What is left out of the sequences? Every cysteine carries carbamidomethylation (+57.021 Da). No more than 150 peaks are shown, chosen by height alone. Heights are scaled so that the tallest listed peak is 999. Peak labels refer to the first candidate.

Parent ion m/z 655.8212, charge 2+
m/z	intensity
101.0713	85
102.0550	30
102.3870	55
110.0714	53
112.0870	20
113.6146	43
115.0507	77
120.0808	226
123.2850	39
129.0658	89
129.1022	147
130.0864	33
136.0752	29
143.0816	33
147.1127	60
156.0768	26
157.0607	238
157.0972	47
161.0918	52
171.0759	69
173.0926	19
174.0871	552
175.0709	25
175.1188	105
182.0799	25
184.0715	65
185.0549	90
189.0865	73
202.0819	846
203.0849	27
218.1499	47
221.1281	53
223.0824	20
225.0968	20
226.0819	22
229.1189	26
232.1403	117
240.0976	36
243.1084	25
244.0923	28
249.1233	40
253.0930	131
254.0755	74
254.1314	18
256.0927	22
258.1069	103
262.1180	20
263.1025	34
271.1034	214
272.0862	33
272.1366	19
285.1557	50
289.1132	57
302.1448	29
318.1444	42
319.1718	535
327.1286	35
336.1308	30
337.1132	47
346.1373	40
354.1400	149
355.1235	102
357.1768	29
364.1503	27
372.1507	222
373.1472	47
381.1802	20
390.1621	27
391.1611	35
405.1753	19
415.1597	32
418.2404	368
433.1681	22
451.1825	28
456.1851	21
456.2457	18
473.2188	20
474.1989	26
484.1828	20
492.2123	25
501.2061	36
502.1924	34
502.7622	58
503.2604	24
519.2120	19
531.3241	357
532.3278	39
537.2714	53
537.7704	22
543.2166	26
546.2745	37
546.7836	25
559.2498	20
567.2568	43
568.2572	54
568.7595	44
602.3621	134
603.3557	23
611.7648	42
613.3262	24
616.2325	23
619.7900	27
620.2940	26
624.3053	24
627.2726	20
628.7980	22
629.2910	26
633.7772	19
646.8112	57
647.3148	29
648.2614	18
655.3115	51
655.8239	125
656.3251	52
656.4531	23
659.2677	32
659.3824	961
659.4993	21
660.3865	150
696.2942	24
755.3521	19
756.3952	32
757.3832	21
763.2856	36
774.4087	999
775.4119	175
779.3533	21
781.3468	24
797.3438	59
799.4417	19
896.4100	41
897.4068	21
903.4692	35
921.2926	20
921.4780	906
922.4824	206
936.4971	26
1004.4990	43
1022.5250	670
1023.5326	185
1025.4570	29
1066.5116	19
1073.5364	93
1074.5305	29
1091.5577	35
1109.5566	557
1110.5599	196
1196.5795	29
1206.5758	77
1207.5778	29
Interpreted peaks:
ion	m/z
internal GA-CO	101.0713
imm R-NH3	112.0870
imm F	120.0808
internal GA	129.0658
internal SS-H2O	157.0607
internal ST-CO	161.0918
internal ST-H2O	171.0759
a2	174.0871
internal SS	175.0709
y1	175.1188
b2-H2O	184.0715
b2-NH3	185.0549
internal ST	189.0865
b2	202.0819
b2 isotope	203.0849
internal TF-CO	221.1281
y2	232.1403
internal DGA	244.0923
internal TF	249.1233
internal FD	263.1025
b3-H2O	271.1034
b3-NH3	272.0862
b3	289.1132
y3-NH3	302.1448
y3	319.1718
internal TFD-H2O	346.1373
internal DGAL	357.1768
internal TFD	364.1503
b4-H2O	372.1507
b4	390.1621
internal FDGA	391.1611
y4	418.2404
internal STFD	451.1825
y10-H2O^2	502.7622
y10-H2O^2 isotope	503.2604
y5	531.3241
y5 isotope	532.3278
y11-H2O^2	546.2745
y6	602.3621
p-H2O^2	646.8112
p-H2O^2 isotope	647.3148
p^2	655.8239
p^2 isotope	656.3251
y7	659.3824
y7 isotope	660.3865
y8-H2O	756.3952
y8-NH3	757.3832
b8-NH3	763.2856
y8	774.4087
y8 isotope	775.4119
y9-H2O	903.4692
y9	921.4780
y9 isotope	922.4824
y10	1022.5250
y10 isotope	1023.5326
y11	1109.5566
y11 isotope	1110.5599
y12	1196.5795
Proposed sequence: NSSTFDGALVSGR, 0.99
Precursor error: +1.2 ppm
Bond coverage: 12 of 12
Residues the ladder does not order: none

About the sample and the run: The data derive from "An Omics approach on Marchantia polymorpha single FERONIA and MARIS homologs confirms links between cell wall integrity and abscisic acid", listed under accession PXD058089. Species: Marchantia polymorpha. Recorded for this sample: run type: fraction series; material: thallus with rhizoids; pooled conditions: Tak-1, Tak-2, Mpfer-1, Mpmri-1; extract: strong cation exchange fractionation; fraction: SCX fraction 6. Peptides were generated by digestion with trypsin. Fragment spectra were generated by HCD and measured on Q Exactive Plus.